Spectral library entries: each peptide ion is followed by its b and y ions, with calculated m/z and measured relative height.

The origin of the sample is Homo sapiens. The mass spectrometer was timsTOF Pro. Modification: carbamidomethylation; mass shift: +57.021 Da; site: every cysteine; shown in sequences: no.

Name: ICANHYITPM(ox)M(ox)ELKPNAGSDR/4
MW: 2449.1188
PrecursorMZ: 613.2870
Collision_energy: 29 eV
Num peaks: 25
274.122 15 b2
290.146 39 y2
298.634 75 b5++
358.670 58 y7++
434.199 36 y4
459.202 5 b4
505.237 44 y5
535.758 29 b9++
543.781 65 y10++
596.261 44 b5
609.276 91 b10++
617.298 76 y11++
619.279 27 y6
690.816 100 y12++
716.332 60 y7
739.342 45 y13++
747.315 61 b12++
759.324 36 b6
789.866 62 y14++
844.427 27 y8
872.408 48 b7
957.511 36 y9
973.452 37 b16++
973.456 30 b8
1086.554 29 y10

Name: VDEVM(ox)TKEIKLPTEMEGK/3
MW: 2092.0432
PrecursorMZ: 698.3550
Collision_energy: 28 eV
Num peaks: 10
396.184 100 y7++
452.726 51 y8++
573.315 42 y10++
595.310 73 b10++
651.852 57 b11++
694.308 48 y6
700.379 28 b12++
791.360 52 y7
904.444 37 y8
1189.613 13 b10

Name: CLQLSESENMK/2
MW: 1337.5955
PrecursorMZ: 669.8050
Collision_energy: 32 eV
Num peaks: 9
402.181 69 b3
608.271 47 y5
731.339 20 b6
737.313 100 y6
824.345 94 y7
937.430 77 y8
947.414 90 b8
1065.488 75 y9
1192.497 55 b10

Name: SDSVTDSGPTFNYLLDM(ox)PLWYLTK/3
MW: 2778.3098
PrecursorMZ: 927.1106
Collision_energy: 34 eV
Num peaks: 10
524.308 58 y4
591.797 71 y9++
605.241 54 b6
648.339 20 y10++
692.273 76 b7
704.881 100 y11++
710.387 83 y5
920.524 35 y7
1016.018 67 y16++
1088.045 64 y18++

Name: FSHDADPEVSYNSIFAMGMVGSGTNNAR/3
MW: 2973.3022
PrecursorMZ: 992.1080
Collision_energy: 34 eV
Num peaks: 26
474.242 64 y4
503.740 72 y10++
575.290 44 y5
597.771 78 y12++
632.311 21 y6
633.290 81 y13++
673.258 37 b6
681.784 78 b12++
719.343 82 y7
776.365 86 y8
781.842 100 b14++
855.376 47 b15++
875.433 93 y9
890.894 7 b16++
899.353 22 b8
956.415 67 b17++
984.925 75 b18++
988.951 81 y19++
998.421 50 b9
1006.473 29 y10
1050.446 41 b19++
1063.495 50 y11
1099.980 61 b20++
1128.490 44 b21++
1172.006 70 b22++
1194.535 35 y12

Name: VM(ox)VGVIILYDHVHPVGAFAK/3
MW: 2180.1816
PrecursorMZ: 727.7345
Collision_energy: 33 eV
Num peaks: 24
247.111 44 b2
346.180 46 b3
403.201 47 b4
436.255 33 y4
493.277 53 y5
502.269 47 b5
531.796 66 y10++
589.309 28 y11++
615.353 26 b6
670.841 61 y12++
678.373 68 b12++
689.398 24 y7
727.383 26 y13++
728.438 16 b7
746.903 80 b13++
783.925 47 y14++
826.457 33 y8
840.467 100 y15++
890.001 35 y16++
918.512 79 y17++
925.525 45 y9
968.046 46 y18++
1041.564 61 y19++
1453.759 28 y13

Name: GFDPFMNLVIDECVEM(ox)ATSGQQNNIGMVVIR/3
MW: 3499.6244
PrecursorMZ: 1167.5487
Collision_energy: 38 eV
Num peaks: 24
288.203 65 y2
320.124 95 b3
387.271 45 y3
417.177 78 b4
486.340 98 y4
564.245 78 b5
572.319 67 y10++
636.348 51 y11++
674.402 61 y6
695.286 44 b6
758.899 100 y14++
787.486 28 y7
809.329 51 b7
867.935 87 y16++
901.529 31 y8
922.413 68 b8
932.456 81 y17++
1015.572 48 y9
1021.481 73 b9
1062.006 69 y19++
1134.565 52 b10
1143.630 33 y10
1240.583 72 y22++
1290.117 52 y23++

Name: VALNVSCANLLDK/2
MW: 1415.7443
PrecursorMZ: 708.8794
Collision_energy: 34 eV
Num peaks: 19
284.197 53 b3
375.224 13 y3
398.240 18 b4
488.308 26 y4
497.308 10 b5
584.340 32 b6
602.351 26 y5
673.388 64 y6
744.371 25 b7
815.408 16 b8
833.419 25 y7
920.451 100 y8
929.451 15 b9
1019.519 50 y9
1042.535 17 b10
1133.562 32 y10
1155.619 14 b11
1246.646 18 y11
1317.683 21 y12

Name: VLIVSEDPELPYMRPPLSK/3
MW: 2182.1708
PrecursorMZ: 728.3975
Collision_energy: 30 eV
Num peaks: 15
326.244 56 b3
425.312 40 b4
512.344 35 b5
541.334 38 y5
641.387 8 b6
714.389 89 y12++
756.414 46 b7
771.903 74 y13++
836.424 58 y14++
879.940 60 y15++
929.474 99 y16++
975.524 6 b17++
986.016 100 y17++
1088.592 23 y9
1201.676 39 y10

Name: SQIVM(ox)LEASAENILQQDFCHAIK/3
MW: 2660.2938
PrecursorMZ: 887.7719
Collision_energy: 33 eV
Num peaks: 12
329.182 41 b3
428.250 36 b4
575.286 43 b5
688.370 29 b6
817.412 25 b7
843.917 28 y14++
887.433 100 y15++
888.450 47 b8
975.482 26 b9
1018.477 16 y8
1117.533 54 y19++
1146.536 39 y9

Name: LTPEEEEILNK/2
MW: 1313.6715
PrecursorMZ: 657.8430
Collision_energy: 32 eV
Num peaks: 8
374.240 90 y3
487.324 100 y4
616.366 49 y5
745.409 86 y6
874.452 50 y7
941.446 19 b8
1003.494 40 y8
1100.547 9 y9

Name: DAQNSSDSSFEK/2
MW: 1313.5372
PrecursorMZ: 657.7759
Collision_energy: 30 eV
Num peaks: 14
276.155 74 y2
315.130 35 b3
423.224 66 y3
429.173 88 b4
510.256 82 y4
516.205 39 b5
597.288 5 y5
712.315 52 y6
799.347 52 y7
805.296 43 b8
886.379 63 y8
1000.422 100 y9
1128.480 61 y10
1168.439 39 b11

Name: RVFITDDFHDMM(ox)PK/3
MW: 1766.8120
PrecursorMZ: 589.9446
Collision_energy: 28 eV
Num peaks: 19
244.166 54 y2
387.667 69 y6++
391.201 51 y3
403.245 44 b3
424.219 68 b7++
461.202 100 y7++
516.329 37 b4
518.715 56 y8++
522.241 39 y4
617.377 13 b5
623.796 100 b10++
637.268 70 y5
689.316 85 b11++
732.404 44 b6
762.834 44 b12++
774.327 46 y6
847.431 84 b7
921.396 58 y7
994.499 20 b8